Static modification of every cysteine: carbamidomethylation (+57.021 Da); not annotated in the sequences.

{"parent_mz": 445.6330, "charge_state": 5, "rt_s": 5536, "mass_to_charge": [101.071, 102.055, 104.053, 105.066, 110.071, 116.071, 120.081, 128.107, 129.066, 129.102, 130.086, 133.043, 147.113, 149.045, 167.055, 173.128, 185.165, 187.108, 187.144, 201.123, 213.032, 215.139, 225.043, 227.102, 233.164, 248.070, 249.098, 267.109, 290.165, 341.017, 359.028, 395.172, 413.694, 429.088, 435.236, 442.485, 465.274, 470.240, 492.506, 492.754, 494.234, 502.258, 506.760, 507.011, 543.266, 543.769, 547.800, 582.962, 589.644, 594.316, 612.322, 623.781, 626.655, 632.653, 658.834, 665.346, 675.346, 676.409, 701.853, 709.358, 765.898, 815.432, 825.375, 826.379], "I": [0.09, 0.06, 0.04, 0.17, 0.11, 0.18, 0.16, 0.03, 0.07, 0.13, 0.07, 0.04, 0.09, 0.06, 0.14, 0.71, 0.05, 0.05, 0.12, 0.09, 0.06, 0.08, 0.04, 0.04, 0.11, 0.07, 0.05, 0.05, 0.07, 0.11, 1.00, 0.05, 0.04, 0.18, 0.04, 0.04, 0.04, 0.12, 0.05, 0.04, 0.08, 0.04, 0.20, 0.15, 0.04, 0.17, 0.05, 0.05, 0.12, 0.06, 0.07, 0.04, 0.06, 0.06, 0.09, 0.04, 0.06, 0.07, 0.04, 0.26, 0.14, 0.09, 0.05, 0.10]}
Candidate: SLGAEHVITEEELRRPEMK - secure
Mods: none | Mass error: -1.4 ppm | Intensity explained: 32% | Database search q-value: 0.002 | Protein: Enoyl-[acyl-carrier-protein] reductase, mitochondrial (MECR, Q9BV79) | Location: 230-248 | Measured neutral mass: 2223.129 Da
Matched peaks: 147.11 y_1, 465.27 y_7^2, 594.32 y_9^2, 658.83 y_10^2, 709.36 y_11^2, 765.90 y_12^2, 815.43 y_13^2, 589.64 y_14^3, 632.65 y_15^3, 675.35 y_17^3, 201.12 b_2, 129.10 y_1-18, 130.09 y_1-17, 173.13 a_2, 102.06 immonium E, 104.05 immonium M, 110.07 immonium H

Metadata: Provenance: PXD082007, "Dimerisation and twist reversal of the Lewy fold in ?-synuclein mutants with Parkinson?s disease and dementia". Organism of origin: Homo sapiens. Experimental condition: material: brain; extract: sarkosyl-insoluble fraction; method: label-free LC-MS/MS, Q Exactive Plus. Proteins were digested with trypsin. Ions fragmented via HCD.